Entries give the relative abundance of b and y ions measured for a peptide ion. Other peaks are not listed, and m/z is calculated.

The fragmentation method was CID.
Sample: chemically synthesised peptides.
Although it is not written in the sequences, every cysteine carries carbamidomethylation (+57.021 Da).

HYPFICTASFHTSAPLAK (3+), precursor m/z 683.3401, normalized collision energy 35
199.59 -- 0.1 b3^2+
218.15 -- 0.5 y2
250.17 -- 0.1 y5^2+
273.13 -- 12.7 b4^2+
293.68 -- 0.1 y6^2+
301.13 -- 31.9 b2
331.23 -- 0.3 y3
398.18 -- 0.1 b3
409.69 -- 0.2 b6^2+
428.29 -- 5.8 y4
460.21 -- 0.2 b7^2+
495.73 -- 0.1 b8^2+
499.32 -- 1.3 y5
539.24 -- 0.4 b9^2+
545.25 -- 1.0 b4
565.30 -- 0.7 y11^2+
586.36 -- 3.7 y6
615.83 -- 0.4 y12^2+
658.33 -- 1.6 b5
687.40 -- 2.1 y7
695.84 -- 1.4 y13^2+
752.38 -- 4.7 y14^2+
810.87 -- 2.4 b14^2+
818.37 -- 1.0 b6
824.46 -- 5.7 y8
825.92 -- 3.7 y15^2+
874.45 -- 100.0 y16^2+
919.41 -- 0.3 b7
971.53 -- 1.8 y9
990.45 -- 0.8 b8
1058.56 -- 3.3 y10
1077.48 -- 0.7 b9
1129.60 -- 1.7 y11
1224.55 -- 1.5 b10
1230.65 -- 1.4 y12
1361.61 -- 0.1 b11
1390.68 -- 1.2 y13
1462.66 -- 0.1 b12
1503.76 -- 0.3 y14
1549.69 -- 0.1 b13
1620.73 -- 0.1 b14

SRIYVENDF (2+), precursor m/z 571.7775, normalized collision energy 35
166.09 -- 7.1 y1
244.14 -- 7.4 b2
281.11 -- 15.1 y2
310.18 -- 0.3 b5^2+
357.22 -- 7.8 b3
374.70 -- 1.3 b6^2+
395.16 -- 16.7 y3
431.72 -- 2.1 b7^2+
489.24 -- 56.0 b8^2+
520.29 -- 33.7 b4
524.20 -- 38.8 y4
528.26 -- 1.0 y8^2+
619.36 -- 100.0 b5
623.27 -- 20.4 y5
748.40 -- 45.5 b6
786.33 -- 4.6 y6
862.44 -- 24.6 b7
899.41 -- 9.0 y7
977.47 -- 47.8 b8
1055.52 -- 0.1 y8

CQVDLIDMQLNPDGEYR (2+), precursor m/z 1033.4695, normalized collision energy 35
289.10 -- 1.5 b2
338.18 -- 6.3 y2
388.16 -- 4.2 b3
467.22 -- 1.1 y3
503.19 -- 5.7 b4
524.25 -- 13.5 y4
546.26 -- 0.6 y9^2+
616.28 -- 9.9 b5
639.27 -- 2.8 y5
669.29 -- 0.3 y11^2+
729.36 -- 14.3 b6
736.33 -- 100.0 y6
782.38 -- 1.0 y13^2+
844.39 -- 11.4 b7
850.37 -- 58.7 y7
889.42 -- 1.4 y15^2+
953.45 -- 1.0 y16^2+
963.45 -- 31.3 y8
975.43 -- 11.7 b8
1091.51 -- 19.2 y9
1103.49 -- 14.5 b9
1216.57 -- 29.5 b10
1222.55 -- 15.6 y10
1330.61 -- 39.6 b11
1337.58 -- 44.7 y11
1427.67 -- 0.9 b12
1450.66 -- 15.5 y12
1542.69 -- 5.9 b13
1563.75 -- 5.3 y13
1599.71 -- 0.8 b14
1678.77 -- 7.3 y14
1728.76 -- 5.3 b15
1777.84 -- 3.0 y15
1891.82 -- 2.6 b16

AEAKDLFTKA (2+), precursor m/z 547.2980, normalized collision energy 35
201.09 -- 12.6 b2
218.15 -- 7.7 y2
258.13 -- 0.7 b5^2+
272.12 -- 2.9 b3
319.20 -- 8.1 y3
388.20 -- 0.3 b7^2+
400.22 -- 3.0 b4
411.74 -- 4.3 y7^2+
438.73 -- 6.1 b8^2+
447.26 -- 100.0 y8^2+
466.27 -- 8.4 y4
502.77 -- 21.2 b9^2+
511.78 -- 27.5 y9^2+
515.25 -- 16.8 b5
579.35 -- 12.5 y5
628.33 -- 8.6 b6
694.38 -- 18.2 y6
775.40 -- 18.1 b7
822.47 -- 7.6 y7
876.45 -- 38.4 b8
893.51 -- 19.1 y8
1004.54 -- 1.0 b9
1022.55 -- 0.4 y9

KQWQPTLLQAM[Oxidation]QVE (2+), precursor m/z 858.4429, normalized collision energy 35
247.13 -- 0.1 y2
257.16 -- 0.7 b2
375.19 -- 4.9 y3
443.24 -- 7.0 b3
498.29 -- 0.4 b8^2+
522.22 -- 5.2 y4
562.32 -- 0.3 b9^2+
571.30 -- 25.4 b4
593.26 -- 7.1 y5
668.35 -- 1.3 b5
671.35 -- 3.7 b11^2+
721.32 -- 19.4 y6
735.38 -- 24.2 b12^2+
769.40 -- 8.5 b6
784.92 -- 100.0 b13^2+
834.40 -- 20.1 y7
882.48 -- 26.1 b7
947.49 -- 5.5 y8
995.57 -- 39.1 b8
1048.53 -- 1.4 y9
1123.63 -- 24.3 b9
1145.59 -- 60.1 y10
1194.66 -- 15.1 b10
1273.65 -- 7.6 y11
1341.70 -- 9.7 b11
1459.72 -- 2.9 y12
1469.76 -- 1.6 b12
1587.78 -- 0.4 y13

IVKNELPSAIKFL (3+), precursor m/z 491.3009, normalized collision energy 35
171.13 -- 0.1 b3^2+
213.16 -- 5.2 b2
228.15 -- 0.1 b4^2+
260.68 -- 0.1 y4^2+
279.17 -- 1.3 y2
292.67 -- 0.6 b5^2+
296.20 -- 0.2 y5^2+
341.25 -- 1.2 b3
349.22 -- 25.9 b6^2+
388.24 -- 100.0 y7^2+
397.74 -- 4.0 b7^2+
407.27 -- 1.4 y3
441.26 -- 3.1 b8^2+
444.78 -- 1.4 y8^2+
455.30 -- 0.3 b4
476.78 -- 3.8 b9^2+
509.30 -- 0.1 y9^2+
520.35 -- 4.7 y4
533.32 -- 0.5 b10^2+
566.32 -- 0.5 y10^2+
584.34 -- 7.8 b5
591.39 -- 3.5 y5
597.37 -- 1.1 b11^2+
630.37 -- 17.1 y11^2+
670.90 -- 3.8 b12^2+
678.42 -- 5.8 y6
679.91 -- 4.7 y12^2+
697.42 -- 43.4 b6
775.47 -- 21.8 y7
794.48 -- 0.1 b7
881.51 -- 0.1 b8
952.55 -- 0.1 b9
1065.63 -- 0.2 b10
1131.64 -- 0.1 y10
1193.73 -- 0.1 b11

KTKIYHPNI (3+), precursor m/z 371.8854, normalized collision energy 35
115.58 -- 0.1 b2^2+
132.10 -- 16.7 y1
179.63 -- 0.2 b3^2+
230.15 -- 2.0 b2
236.17 -- 0.6 b4^2+
246.14 -- 2.0 y2
343.20 -- 65.3 y3
358.24 -- 3.3 b3
386.23 -- 74.2 b6^2+
434.76 -- 2.9 b7^2+
442.75 -- 0.3 y7^2+
471.33 -- 0.7 b4
480.26 -- 0.9 y4
491.78 -- 100.0 b8^2+
634.39 -- 0.3 b5
643.32 -- 10.5 y5
756.40 -- 0.4 y6
771.45 -- 1.0 b6
868.50 -- 0.1 b7

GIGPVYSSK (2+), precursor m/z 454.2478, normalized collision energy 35
147.11 -- 0.3 y1
171.11 -- 17.4 b2
228.13 -- 5.9 b3
234.14 -- 0.6 y2
292.16 -- 0.2 y5^2+
321.18 -- 2.9 y3
325.19 -- 0.3 b4
340.68 -- 9.9 y6^2+
369.20 -- 68.1 y7^2+
424.26 -- 2.6 b5
425.74 -- 1.9 y8^2+
484.24 -- 5.1 y4
583.31 -- 1.4 y5
587.32 -- 2.2 b6
674.35 -- 0.6 b7
680.36 -- 13.8 y6
737.38 -- 100.0 y7
761.38 -- 0.5 b8
850.47 -- 0.1 y8

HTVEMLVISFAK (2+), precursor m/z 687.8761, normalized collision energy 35
218.15 -- 2.6 y2
239.11 -- 22.2 b2
338.18 -- 2.7 b3
356.18 -- 1.3 b6^2+
365.22 -- 7.5 y3
389.25 -- 0.7 y7^2+
405.71 -- 1.8 b7^2+
452.25 -- 21.8 y4
462.25 -- 2.4 b8^2+
467.22 -- 6.5 b4
505.77 -- 1.9 b9^2+
519.29 -- 0.3 y9^2+
565.33 -- 17.6 y5
568.82 -- 0.7 y10^2+
579.30 -- 0.6 b10^2+
598.27 -- 6.5 b5
614.82 -- 1.4 b11^2+
619.35 -- 0.4 y11^2+
664.40 -- 14.7 y6
711.35 -- 9.0 b6
777.49 -- 12.9 y7
810.42 -- 17.3 b7
908.53 -- 17.7 y8
923.50 -- 15.9 b8
1010.53 -- 5.8 b9
1037.57 -- 41.2 y9
1136.64 -- 100.0 y10
1157.60 -- 3.1 b10
1228.64 -- 9.4 b11
1237.69 -- 39.6 y11

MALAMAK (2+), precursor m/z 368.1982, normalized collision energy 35
147.11 -- 1.5 y1
203.08 -- 36.3 b2
218.15 -- 1.7 y2
267.16 -- 1.6 y5^2+
302.68 -- 0.2 y6^2+
316.17 -- 9.5 b3
349.19 -- 12.4 y3
387.21 -- 2.3 b4
420.23 -- 22.0 y4
518.25 -- 1.0 b5
533.31 -- 100.0 y5
589.28 -- 1.2 b6
604.35 -- 63.6 y6

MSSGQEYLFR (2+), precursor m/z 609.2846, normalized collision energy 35
175.12 -- 5.1 y1
219.08 -- 16.1 b2
306.11 -- 3.5 b3
322.19 -- 44.3 y2
363.13 -- 3.7 b4
364.19 -- 0.5 y5^2+
428.22 -- 4.7 y6^2+
435.27 -- 39.4 y3
491.19 -- 100.0 b5
500.25 -- 34.9 y8^2+
543.76 -- 28.6 y9^2+
598.33 -- 49.2 y4
620.23 -- 5.3 b6
727.38 -- 69.9 y5
783.30 -- 10.7 b7
855.44 -- 21.2 y6
896.38 -- 16.5 b8
912.46 -- 38.7 y7
999.49 -- 94.2 y8
1043.45 -- 13.3 b9
1086.52 -- 35.3 y9

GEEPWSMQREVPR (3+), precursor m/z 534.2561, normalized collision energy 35
175.12 -- 0.2 y1
187.07 -- 12.8 b2
272.17 -- 1.2 y2
316.11 -- 10.0 b3
328.70 -- 1.3 y5^2+
371.24 -- 0.6 y3
392.72 -- 3.0 y6^2+
413.17 -- 0.5 b4
458.25 -- 4.1 y7^2+
500.28 -- 1.2 y4
501.76 -- 9.7 y8^2+
551.24 -- 0.5 b9^2+
594.80 -- 5.5 y9^2+
599.25 -- 1.1 b5
643.33 -- 100.0 y10^2+
656.38 -- 0.3 y5
665.30 -- 1.0 b11^2+
686.28 -- 1.2 b6
707.85 -- 52.3 y11^2+
713.82 -- 0.2 b12^2+
772.37 -- 0.3 y12^2+
784.44 -- 0.2 y6
817.32 -- 0.5 b7
915.48 -- 0.1 y7
945.38 -- 0.1 b8

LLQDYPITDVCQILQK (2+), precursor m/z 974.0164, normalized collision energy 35
275.17 -- 0.3 y2
355.23 -- 1.4 b3
388.26 -- 6.1 y3
470.26 -- 4.3 b4
501.34 -- 2.8 y4
502.27 -- 1.7 y8^2+
609.33 -- 0.1 y10^2+
629.40 -- 2.0 y5
633.32 -- 16.7 b5
657.86 -- 2.2 y11^2+
730.38 -- 1.3 b6
739.39 -- 5.4 y12^2+
789.43 -- 10.8 y6
796.90 -- 0.3 y13^2+
843.46 -- 6.4 b7
860.93 -- 16.1 y14^2+
888.50 -- 5.1 y7
917.47 -- 2.1 y15^2+
944.51 -- 3.4 b8
1003.52 -- 9.3 y8
1059.54 -- 2.2 b9
1104.57 -- 16.7 y9
1158.60 -- 4.7 b10
1217.66 -- 3.4 y10
1314.71 -- 100.0 y11
1318.63 -- 1.8 b11
1446.69 -- 2.2 b12
1477.77 -- 8.3 y12
1559.78 -- 7.3 b13
1592.80 -- 6.7 y13
1672.86 -- 3.2 b14
1720.86 -- 0.3 y14
1800.92 -- 2.2 b15

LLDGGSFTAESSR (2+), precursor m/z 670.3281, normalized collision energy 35
227.18 -- 11.9 b2
262.15 -- 2.5 y2
325.66 -- 0.8 y6^2+
342.20 -- 10.5 b3
349.18 -- 16.2 y3
399.19 -- 4.6 y7^2+
399.22 -- 4.6 b4
456.25 -- 4.0 b5
471.22 -- 0.6 y9^2+
478.23 -- 20.5 y4
499.73 -- 0.6 y10^2+
543.28 -- 7.5 b6
549.26 -- 27.6 y5
557.24 -- 17.3 y11^2+
613.79 -- 9.5 y12^2+
650.31 -- 41.3 y6
690.35 -- 6.8 b7
791.39 -- 8.2 b8
797.38 -- 44.1 y7
862.43 -- 6.6 b9
884.41 -- 22.5 y8
941.43 -- 15.9 y9
991.47 -- 9.7 b10
998.45 -- 33.4 y10
1078.51 -- 2.4 b11
1113.48 -- 100.0 y11
1165.54 -- 0.7 b12
1226.56 -- 2.0 y12